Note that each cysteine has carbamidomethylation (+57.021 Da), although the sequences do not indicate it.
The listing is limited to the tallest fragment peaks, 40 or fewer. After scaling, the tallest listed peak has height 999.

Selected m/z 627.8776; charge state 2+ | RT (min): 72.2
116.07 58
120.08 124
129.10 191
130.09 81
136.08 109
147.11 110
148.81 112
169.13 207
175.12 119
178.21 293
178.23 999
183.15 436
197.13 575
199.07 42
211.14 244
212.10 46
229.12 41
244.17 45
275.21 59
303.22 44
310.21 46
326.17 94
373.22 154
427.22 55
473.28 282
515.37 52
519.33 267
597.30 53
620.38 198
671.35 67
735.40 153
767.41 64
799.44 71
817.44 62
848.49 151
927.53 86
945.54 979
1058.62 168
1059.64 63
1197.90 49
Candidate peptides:
#1 VPLPLDTPFKK - firm
Elemental formula: C61H99N13O15
Matched intensity: 67%
Backbone bonds with an ion: 8 of 10
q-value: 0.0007
Neutral mass: 1253.741 Da
Residues the ladder does not order: V1-P2, P8-F9
Peak labels: 945.54 = y8; 197.13 = b2; 183.15 = int PL-CO; 473.28 = y8++; 519.33 = y4; 211.14 = int PL; 169.13 = a2; 620.38 = y5; 129.10 = y1-H2O; 1058.62 = y9; 373.22 = int PFK; 735.40 = y6; 848.49 = y7; 120.08 = immonium F; 147.11 = y1; 326.17 = int PLD; 927.53 = y8-H2O; 130.09 = y1-NH3; 275.21 = y2; 427.22 = int PLDT; 310.21 = b3; 229.12 = int LD

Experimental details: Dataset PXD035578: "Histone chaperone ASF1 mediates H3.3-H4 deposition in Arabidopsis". Organism: Arabidopsis thaliana. Sample details: strain: Col-0; method: IP-MS, 140 min gradient, Orbitrap. Enzymatic digestion was performed using trypsin. These are HCD spectra.